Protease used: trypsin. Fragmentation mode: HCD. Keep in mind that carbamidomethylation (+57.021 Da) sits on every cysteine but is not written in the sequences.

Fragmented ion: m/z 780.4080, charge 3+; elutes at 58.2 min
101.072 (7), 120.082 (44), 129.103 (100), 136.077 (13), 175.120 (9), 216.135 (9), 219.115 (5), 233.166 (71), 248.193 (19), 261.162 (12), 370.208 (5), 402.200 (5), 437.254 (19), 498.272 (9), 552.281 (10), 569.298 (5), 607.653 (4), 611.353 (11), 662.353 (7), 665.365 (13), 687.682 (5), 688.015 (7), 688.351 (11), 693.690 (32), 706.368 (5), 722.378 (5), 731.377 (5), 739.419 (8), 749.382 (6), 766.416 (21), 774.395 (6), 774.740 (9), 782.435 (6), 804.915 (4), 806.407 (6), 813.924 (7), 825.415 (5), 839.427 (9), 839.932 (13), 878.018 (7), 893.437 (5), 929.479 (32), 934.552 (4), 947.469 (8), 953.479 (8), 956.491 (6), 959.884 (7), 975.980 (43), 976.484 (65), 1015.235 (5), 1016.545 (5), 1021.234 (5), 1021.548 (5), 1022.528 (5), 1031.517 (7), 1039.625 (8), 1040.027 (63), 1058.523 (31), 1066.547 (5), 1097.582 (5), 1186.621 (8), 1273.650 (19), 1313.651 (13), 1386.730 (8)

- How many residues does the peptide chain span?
  Peptide length = 19 residues.

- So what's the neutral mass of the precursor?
  Evaluating 3 × (m/z − 1.00728) gives 2338.202 Da.

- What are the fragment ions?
  175.120 → y1+
437.254 → y3+
552.281 → y4+
665.365 → y5+
766.416 → y6+
929.479 → y7+
1058.523 → y8+
1186.621 → y9+
1273.650 → y10+
1386.730 → y11+
839.427 → y13++
947.469 → y15++
975.980 → y16++
1040.027 → y17++
693.690 → y17+++
261.162 → b2+
662.353 → b6+
825.415 → b7+
953.479 → b8+
749.382 → y6-NH3+
1031.517 → y17-NH3++
233.166 → a2+
216.135 → int. SK
402.200 → int. KGTD
101.072 → Q immonium
120.082 → F immonium
136.077 → Y immonium
839.932 → y13++ M+1
976.484 → y16++ M+1

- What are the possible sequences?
  FIKGTDYQLSKEYTLDVYR, firm